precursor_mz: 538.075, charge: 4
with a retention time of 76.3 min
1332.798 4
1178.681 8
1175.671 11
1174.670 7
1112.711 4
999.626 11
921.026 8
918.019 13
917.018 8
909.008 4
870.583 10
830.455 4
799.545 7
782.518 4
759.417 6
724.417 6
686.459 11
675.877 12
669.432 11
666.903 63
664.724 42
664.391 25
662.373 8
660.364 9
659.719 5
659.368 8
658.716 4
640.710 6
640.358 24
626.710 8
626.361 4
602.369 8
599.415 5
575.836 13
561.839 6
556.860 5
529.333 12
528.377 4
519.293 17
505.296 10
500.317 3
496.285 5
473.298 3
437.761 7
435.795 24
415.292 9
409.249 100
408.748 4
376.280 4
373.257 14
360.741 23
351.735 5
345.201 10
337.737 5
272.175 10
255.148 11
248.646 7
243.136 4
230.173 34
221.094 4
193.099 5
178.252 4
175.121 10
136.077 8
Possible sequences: {"[+229.1629]-DK[+229.1629]N[+0.9840]GYLEALGK[+229.1629]PR": 0.99}
Elemental formula: C88[13C]12H164N21[15N]3O27; Calculated mass: 2148.2511 Da; Share of listed intensity explained: 63%; Protein match: Band 7 protein (Dhaf_3314, B8G2I2); Protein's organism: Desulfitobacterium hafniense
What each peak is:
m/z 136.077: imm. Y
m/z 175.121: y1
m/z 193.099: internal-GY-CO
m/z 221.094: internal-GY
m/z 230.173: cleaved tag
m/z 243.136: internal-LE
m/z 255.148: y2-NH3
m/z 272.175: y2
m/z 345.201: b1
m/z 351.735: b2^2+
m/z 409.249: b3^2+
m/z 415.292: internal-GK[+229.1629]
m/z 435.795: y6^2+
m/z 437.761: b4^2+
m/z 473.298: internal-K[+229.1629]N[+0.9840]
m/z 500.317: y7^2+
m/z 519.293: b5^2+
m/z 528.377: internal-LGK[+229.1629]
m/z 556.860: y8^2+
m/z 575.836: b6^2+
m/z 599.415: internal-ALGK[+229.1629]
m/z 602.369: y12^3+
m/z 626.710: b11^3+
m/z 640.358: b7^2+
m/z 666.903: y10^2+
m/z 669.432: y4-NH3
m/z 675.877: b8^2+
m/z 686.459: y4
m/z 724.417: y11^2+
m/z 782.518: y5-NH3
m/z 799.545: y5
m/z 870.583: y6
m/z 999.626: y7
m/z 1112.711: y8
m/z 1332.798: y10

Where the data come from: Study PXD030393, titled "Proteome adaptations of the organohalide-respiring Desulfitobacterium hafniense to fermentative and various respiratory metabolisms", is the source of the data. The analysed material came from Desulfitobacterium hafniense DCB-2. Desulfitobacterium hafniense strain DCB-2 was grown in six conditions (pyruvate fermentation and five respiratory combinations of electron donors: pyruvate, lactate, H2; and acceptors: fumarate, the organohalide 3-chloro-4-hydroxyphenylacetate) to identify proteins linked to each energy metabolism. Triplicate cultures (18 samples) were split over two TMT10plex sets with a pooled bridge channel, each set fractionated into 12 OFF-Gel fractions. Recorded for this sample: strain: DCB-2; material: cells; extract: OFF-Gel peptide fraction; fraction: 07. Digestion: trypsin. The fragmentation method was HCD, and the measurements were made on Orbitrap Fusion Lumos.